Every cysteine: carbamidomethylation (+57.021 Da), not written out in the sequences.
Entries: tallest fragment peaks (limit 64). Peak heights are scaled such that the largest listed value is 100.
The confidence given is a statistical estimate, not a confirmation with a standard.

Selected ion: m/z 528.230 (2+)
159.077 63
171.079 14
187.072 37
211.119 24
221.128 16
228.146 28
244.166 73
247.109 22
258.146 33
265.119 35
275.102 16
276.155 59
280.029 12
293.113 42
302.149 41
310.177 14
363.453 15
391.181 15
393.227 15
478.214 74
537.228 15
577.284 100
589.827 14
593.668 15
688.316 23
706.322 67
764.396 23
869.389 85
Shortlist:
1. GEYEVSDEK 0.99
Calculated monoisotopic mass: 1054.4455 Da
Bond coverage: 6 of 8
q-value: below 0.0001
Neutral mass: 1054.445 Da
Residues whose order the peaks leave open: G1-E2, E8-K9
What each peak is:
  159.08 a(2)
  187.07 b(2)
  258.15 y(2)-18
  265.12 EY-28 internal
  275.10 EY-18 internal
  276.16 y(2)
  293.11 EY internal
  391.18 y(3)
  478.21 y(4)
  577.28 y(5)
  688.32 y(6)-18
  706.32 y(6)
  869.39 y(7)

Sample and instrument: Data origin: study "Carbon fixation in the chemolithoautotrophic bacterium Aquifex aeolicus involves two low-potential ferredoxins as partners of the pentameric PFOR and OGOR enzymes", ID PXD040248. The material is from Aquifex aeolicus. Cells lysed, total soluble and membrane proteins solubilised in 5% SDS, trypsin digested on S-Trap micro columns; nano-LC C18 (EASY-spray) on Q Exactive Plus, top-10 data-dependent acquisition, Proteome Discoverer/Sequest search. Conditions of this sample: strain: VF5; material: cells; medium: SME mineral medium with thiosulfate under H2/CO2; time: late exponential phase; extract: total protein extract (5% SDS), S-Trap digestion. Proteins were subjected to digestion with trypsin. Fragmentation = HCD.